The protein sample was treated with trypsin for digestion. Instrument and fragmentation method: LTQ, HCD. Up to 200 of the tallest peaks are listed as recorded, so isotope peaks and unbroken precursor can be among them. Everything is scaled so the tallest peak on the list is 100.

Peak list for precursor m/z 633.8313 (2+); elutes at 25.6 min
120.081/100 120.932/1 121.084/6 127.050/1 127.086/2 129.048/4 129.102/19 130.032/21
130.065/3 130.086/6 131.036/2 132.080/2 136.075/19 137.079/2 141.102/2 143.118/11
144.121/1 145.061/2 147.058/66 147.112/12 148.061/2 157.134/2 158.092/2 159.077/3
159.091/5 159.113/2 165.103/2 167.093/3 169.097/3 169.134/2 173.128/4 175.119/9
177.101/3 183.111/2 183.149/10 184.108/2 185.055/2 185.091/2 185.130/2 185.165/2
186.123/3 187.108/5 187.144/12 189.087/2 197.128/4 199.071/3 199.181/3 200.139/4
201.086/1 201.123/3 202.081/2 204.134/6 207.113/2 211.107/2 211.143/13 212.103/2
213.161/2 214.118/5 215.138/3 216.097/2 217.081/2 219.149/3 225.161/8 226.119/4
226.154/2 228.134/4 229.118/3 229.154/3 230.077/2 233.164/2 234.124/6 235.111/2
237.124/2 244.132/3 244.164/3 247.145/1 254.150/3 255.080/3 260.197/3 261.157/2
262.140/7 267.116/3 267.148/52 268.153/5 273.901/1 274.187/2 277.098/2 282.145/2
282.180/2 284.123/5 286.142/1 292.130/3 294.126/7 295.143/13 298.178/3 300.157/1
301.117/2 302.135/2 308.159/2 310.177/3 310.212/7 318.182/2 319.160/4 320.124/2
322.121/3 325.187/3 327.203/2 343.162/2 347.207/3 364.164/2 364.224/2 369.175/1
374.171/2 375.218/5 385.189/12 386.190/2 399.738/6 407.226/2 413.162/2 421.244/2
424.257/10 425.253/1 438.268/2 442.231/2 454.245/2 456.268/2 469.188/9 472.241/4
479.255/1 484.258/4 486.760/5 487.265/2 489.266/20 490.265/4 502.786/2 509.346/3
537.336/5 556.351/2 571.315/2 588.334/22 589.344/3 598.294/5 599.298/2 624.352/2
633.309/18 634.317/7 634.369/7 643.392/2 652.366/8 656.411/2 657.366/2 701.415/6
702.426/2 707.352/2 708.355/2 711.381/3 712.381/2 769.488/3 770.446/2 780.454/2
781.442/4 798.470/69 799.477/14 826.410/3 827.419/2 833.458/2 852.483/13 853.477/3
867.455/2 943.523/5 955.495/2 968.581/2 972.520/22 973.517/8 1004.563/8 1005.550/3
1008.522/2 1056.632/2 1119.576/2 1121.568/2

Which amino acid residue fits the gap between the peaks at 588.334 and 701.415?
The residue matching the gap of 113.081 is leucine or isoleucine (L/I), residue mass 113.084.

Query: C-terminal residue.
Lysine (K).

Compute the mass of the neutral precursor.
Mass (neutral) 1265.648 Da, computed as (m/z − 1.00728) × 2.

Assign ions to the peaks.
y1 = 147.112; y2 = 262.140; y3 = 375.218; y4 = 489.266; y5 = 588.334; y6 = 701.415; y7 = 798.470; y7^2 = 399.738; y8 = 972.520; y8^2 = 486.760; y9 = 1119.576; b2 = 295.143; b3 = 469.188; y1-18 = 129.102; y1-17 = 130.086; y2-18 = 244.132; y4-17 = 472.241; y5-17 = 571.315; y7-18 = 780.454; y7-17 = 781.442; y8-17 = 955.495; a2 = 267.148; int PI-28 = 183.149; int VN-28 = 186.123; int NL-28 = 200.139; int LD-28 = 201.123; int PI = 211.143; int VN = 214.118; int NL = 228.134; int LD = 229.118; int FC[Propionamide]-28 = 294.126; int PIV = 310.212; int FC[Propionamide] = 322.121; int IVN = 327.203; int NLD = 343.162; int C[Propionamide]PI = 385.189; int PIVN = 424.257; int VNLD = 442.231; int C[Propionamide]PIV = 484.258; int PIVNL = 537.336; int PIVNLD = 652.366; F immonium = 120.081; F immonium 13C = 121.084; a2 13C = 268.153; int C[Propionamide]PI 13C = 386.190; y8^2 13C = 487.265; y4 13C = 490.265; y7 13C = 799.477; y8 13C = 973.517

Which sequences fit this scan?
FFC[Propionamide]PIVNLDK
Estimated probability: 90%
Alternatives: none

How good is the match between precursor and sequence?
The calculated m/z comes out at 633.8312, for an error of +0.2 ppm.

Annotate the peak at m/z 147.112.
The ion observed at m/z 147.112 is y1. It represents the last residue (K), charge 1+.

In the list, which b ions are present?
b2 and b3.

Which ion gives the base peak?
The peak at m/z 120.081 is assigned to F immonium, which represents the immonium ion of phenylalanine.